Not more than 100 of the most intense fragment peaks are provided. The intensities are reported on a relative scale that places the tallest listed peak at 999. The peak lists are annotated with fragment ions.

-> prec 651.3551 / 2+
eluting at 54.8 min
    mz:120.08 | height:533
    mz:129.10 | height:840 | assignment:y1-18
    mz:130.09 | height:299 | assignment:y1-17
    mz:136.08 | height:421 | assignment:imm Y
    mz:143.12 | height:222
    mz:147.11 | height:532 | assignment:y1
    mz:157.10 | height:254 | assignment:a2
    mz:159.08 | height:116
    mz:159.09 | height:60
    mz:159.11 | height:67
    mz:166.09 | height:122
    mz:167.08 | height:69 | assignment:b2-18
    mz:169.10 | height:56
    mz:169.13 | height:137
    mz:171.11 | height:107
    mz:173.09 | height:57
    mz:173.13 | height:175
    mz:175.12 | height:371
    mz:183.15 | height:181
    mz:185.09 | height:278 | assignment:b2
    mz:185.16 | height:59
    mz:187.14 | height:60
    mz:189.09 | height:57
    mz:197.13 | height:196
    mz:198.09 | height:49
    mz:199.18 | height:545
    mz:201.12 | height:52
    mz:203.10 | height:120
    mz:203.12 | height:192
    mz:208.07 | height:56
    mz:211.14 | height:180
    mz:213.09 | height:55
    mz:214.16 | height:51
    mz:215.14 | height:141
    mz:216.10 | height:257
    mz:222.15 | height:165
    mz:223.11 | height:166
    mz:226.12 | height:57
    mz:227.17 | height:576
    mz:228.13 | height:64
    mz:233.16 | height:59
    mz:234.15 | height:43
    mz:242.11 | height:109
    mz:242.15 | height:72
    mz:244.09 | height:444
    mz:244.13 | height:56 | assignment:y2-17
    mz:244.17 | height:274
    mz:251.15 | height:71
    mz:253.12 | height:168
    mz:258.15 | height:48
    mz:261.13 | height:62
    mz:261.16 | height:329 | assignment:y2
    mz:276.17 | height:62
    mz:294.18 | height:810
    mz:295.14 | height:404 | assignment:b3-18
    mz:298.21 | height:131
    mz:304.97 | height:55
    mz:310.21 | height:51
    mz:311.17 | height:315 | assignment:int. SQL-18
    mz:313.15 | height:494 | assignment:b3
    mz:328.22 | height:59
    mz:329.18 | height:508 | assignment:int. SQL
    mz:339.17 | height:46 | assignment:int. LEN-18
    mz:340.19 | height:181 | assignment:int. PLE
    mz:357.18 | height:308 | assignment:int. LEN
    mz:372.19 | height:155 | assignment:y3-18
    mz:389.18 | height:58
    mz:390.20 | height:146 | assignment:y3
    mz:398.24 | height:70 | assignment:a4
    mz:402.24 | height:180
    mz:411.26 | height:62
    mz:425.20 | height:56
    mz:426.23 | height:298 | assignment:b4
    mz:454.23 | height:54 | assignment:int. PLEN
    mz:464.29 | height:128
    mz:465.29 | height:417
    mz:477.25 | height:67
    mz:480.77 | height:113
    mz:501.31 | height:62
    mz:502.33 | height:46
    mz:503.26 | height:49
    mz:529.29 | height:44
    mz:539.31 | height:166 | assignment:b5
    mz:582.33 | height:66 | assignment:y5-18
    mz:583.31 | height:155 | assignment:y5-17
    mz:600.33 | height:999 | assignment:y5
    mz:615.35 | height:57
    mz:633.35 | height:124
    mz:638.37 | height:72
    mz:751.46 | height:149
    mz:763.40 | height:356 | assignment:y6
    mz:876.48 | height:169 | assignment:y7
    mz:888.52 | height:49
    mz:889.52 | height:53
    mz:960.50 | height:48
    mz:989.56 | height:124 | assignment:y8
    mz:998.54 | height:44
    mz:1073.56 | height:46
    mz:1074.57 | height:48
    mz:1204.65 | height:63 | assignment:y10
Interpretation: PSQLLYPLENK
Conf.: high, 99%
Modifications: none | Error: -5.4 ppm | Protein: rRNA N(6)-adenosine-methyltransferase ZCCHC4 (Zcchc4, Q8BKW4) | Protein positions: 156-166 | Residues the ladder does not order: P7-L8

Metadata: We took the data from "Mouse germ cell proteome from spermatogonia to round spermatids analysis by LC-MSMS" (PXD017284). The material is from Mus musculus. The sample: material: male germ cells; fraction: fraction 4. The proteins were cleaved with trypsin. Acquisition details: instrument Q Exactive HF, fragmentation HCD.